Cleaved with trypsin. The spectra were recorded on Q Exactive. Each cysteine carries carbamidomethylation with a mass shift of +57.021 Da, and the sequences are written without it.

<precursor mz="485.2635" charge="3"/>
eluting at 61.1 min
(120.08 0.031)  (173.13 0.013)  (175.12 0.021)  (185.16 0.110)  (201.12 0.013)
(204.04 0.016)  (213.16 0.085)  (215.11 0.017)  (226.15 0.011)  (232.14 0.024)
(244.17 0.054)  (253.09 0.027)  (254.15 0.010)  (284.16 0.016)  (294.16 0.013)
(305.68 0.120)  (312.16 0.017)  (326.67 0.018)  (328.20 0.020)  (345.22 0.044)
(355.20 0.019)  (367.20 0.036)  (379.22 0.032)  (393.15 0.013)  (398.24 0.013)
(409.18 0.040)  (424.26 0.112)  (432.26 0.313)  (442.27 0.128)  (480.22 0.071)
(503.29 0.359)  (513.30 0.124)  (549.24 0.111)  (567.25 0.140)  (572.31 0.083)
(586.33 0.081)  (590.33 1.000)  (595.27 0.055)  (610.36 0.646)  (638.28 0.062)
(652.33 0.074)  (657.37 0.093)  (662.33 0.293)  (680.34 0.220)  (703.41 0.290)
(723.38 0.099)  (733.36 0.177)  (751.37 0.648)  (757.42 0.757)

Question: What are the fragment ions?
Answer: 173.13 int(SL-CO), 175.12 y1+, 201.12 int(SL), 215.11 y2-NH3+, 232.14 y2+, 253.09 int(HN[+0.9840]), 294.16 b3+, 328.20 y3-NH3+, 345.22 y3+, 379.22 y8-NH3++, 409.18 b4+, 432.26 y4+, 480.22 b5+, 503.29 y5+, 549.24 b6-H2O+, 567.25 b6+, 572.31 y6-H2O+, 590.33 y6+, 662.33 b7-H2O+, 680.34 b7+, 703.41 y7+, 723.38 a8+, 733.36 b8-H2O+, 751.37 b8+, 757.42 y8-NH3+

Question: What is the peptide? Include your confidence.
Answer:
1) GVHN[+0.9840]ASLALSASIGR 99%

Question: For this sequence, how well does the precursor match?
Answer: The m/z calculates to 485.2634, so the error is +0.1 ppm.

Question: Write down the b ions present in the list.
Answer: b3, b4, b5, b6, b7 and b8.

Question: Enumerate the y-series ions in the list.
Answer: y1, y2, y3, y4, y5, y6 and y7.

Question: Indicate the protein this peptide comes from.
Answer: Laminin subunit alpha-5 (LAMA5, O15230), residues 2704 to 2718.